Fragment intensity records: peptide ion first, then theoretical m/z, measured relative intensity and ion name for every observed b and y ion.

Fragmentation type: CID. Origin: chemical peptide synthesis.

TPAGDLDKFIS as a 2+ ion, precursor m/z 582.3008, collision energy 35
199.108	3	b2
219.134	4	y2
270.145	3	b3
442.193	8	b5
447.732	1	y8^2+
473.237	27	b9^2+
483.251	1	y9^2+
494.297	7	y4
529.779	100	b10^2+
531.777	11	y10^2+
555.277	5	b6
609.324	4	y5
670.304	8	b7
722.408	5	y6
798.399	18	b8
837.435	4	y7
894.457	8	y8
945.468	46	b9
965.494	9	y9
1058.552	8	b10

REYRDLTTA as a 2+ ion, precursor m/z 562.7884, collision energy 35
191.103	5	y2
286.151	9	b2
303.161	9	b4^2+
360.675	100	b5^2+
417.217	5	b6^2+
449.214	4	b3
467.741	8	b7^2+
518.265	19	b8^2+
605.315	2	b4
676.362	1	y6
720.342	3	b5
839.426	14	y7
968.468	6	y8

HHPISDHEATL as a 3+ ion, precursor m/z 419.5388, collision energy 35
132.102	9	y1
233.150	12	y2
243.135	10	b4^2+
275.125	19	b2
286.651	3	b5^2+
304.187	4	y3
343.161	5	y6^2+
344.164	2	b6^2+
372.178	2	b3
386.677	4	y7^2+
412.694	6	b7^2+
433.229	2	y4
477.215	14	b8^2+
485.262	3	b4
491.746	13	y9^2+
512.733	68	b9^2+
560.275	1	y10^2+
563.257	100	b10^2+
570.288	2	y5
572.294	10	b5
685.315	2	y6
687.321	2	b6
772.347	11	y7